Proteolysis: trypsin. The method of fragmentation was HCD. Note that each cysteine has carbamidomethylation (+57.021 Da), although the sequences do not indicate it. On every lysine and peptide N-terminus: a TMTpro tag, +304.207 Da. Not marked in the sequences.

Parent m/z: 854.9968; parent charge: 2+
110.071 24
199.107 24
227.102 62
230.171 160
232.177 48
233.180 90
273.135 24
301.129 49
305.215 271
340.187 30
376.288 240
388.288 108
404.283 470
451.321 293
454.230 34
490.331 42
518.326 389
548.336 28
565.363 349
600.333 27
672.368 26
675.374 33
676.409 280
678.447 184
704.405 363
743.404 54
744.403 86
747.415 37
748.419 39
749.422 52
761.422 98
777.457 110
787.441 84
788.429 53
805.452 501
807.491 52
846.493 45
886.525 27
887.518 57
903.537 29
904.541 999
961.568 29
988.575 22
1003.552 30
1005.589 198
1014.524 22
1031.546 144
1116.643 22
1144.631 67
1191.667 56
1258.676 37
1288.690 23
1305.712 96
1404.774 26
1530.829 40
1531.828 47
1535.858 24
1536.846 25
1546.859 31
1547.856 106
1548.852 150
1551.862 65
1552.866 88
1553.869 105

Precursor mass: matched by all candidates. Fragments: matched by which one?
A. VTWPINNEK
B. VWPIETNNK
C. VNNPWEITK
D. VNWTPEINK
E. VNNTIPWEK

D, sequence VNWTPEINK. Matched ions (b and y): 4 for A, 6 for B, 6 for C, 15 for D and 7 for E.

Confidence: very strong
Identified fragments: 199.107 (internal TP) | 227.102 (internal PE) | 273.135 (internal NW-CO) | 301.129 (internal NW) | 305.215 (whole tag) | 340.187 (internal PEI) | 376.288 (a1) | 404.283 (b1) | 451.321 (y1) | 454.230 (internal PEIN) | 490.331 (a2) | 518.326 (b2) | 548.336 (y2-NH3) | 565.363 (y2) | 676.409 (a3) | 678.447 (y3) | 704.405 (b3) | 777.457 (a4) | 787.441 (b4-H2O) | 788.429 (b4-NH3) | 805.452 (b4) | 807.491 (y4) | 886.525 (y5-H2O) | 887.518 (y5-NH3) | 904.541 (y5) | 1003.552 (a6) | 1005.589 (y6) | 1014.524 (b6-NH3) | 1031.546 (b6) | 1116.643 (a7) | 1144.631 (b7) | 1191.667 (y7) | 1258.676 (b8) | 1288.690 (y8-NH3) | 1305.712 (y8)